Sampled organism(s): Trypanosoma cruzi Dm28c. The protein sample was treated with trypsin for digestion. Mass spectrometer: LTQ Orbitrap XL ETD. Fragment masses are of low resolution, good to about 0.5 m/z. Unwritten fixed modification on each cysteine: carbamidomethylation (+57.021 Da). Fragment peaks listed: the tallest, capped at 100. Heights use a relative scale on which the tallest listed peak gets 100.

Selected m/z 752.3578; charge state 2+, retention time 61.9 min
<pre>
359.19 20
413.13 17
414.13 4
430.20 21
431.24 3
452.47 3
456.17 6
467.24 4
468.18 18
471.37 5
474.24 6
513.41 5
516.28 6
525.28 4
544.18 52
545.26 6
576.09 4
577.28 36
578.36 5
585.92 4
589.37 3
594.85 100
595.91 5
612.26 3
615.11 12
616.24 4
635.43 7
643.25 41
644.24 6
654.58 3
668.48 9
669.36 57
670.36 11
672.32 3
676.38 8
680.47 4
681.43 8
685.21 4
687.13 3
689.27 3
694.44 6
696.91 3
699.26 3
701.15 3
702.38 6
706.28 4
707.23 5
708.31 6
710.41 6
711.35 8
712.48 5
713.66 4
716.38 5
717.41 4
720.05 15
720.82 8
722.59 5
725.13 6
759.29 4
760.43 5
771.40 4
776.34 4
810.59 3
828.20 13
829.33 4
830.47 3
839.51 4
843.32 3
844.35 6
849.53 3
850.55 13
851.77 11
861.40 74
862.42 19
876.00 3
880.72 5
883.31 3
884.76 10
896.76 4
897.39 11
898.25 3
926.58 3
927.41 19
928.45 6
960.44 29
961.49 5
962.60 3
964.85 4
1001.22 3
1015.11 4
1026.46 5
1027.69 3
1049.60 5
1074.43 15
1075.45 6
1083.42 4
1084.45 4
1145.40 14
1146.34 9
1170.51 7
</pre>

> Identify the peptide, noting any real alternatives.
{"(-17.03)-QGFPMVQGVM(+15.99)APSR": 0.99}

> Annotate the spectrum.
359.19: y3; 413.13: b4; 414.13: b4 13C; 430.20: y4; 516.28: a5; 544.18: b5; 545.26: b5 13C; 577.28: y5; 578.36: y5 13C; 594.85: y11++; 643.25: b6; 644.24: b6 13C; 668.48: y12++; 676.38: y6; 771.40: b7; 828.20: b8; 829.33: b8 13C; 844.35: y8-NH3; 861.40: y8; 862.42: y8 13C; 927.41: b9; 928.45: b9 13C; 960.44: y9; 961.49: y9 13C; 1074.43: b10; 1075.45: b10 13C; 1145.40: b11; 1146.34: b11 13C; 1170.51: y11-H2O

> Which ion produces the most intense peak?
Assignment for m/z 594.85: y11++, i.e. the last 11 residues (PMVQGVMAPSR), charge 2+.

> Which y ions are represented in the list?
y3, y4, y5, y6, y8, y9, y11 and y12.

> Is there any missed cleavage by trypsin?
No.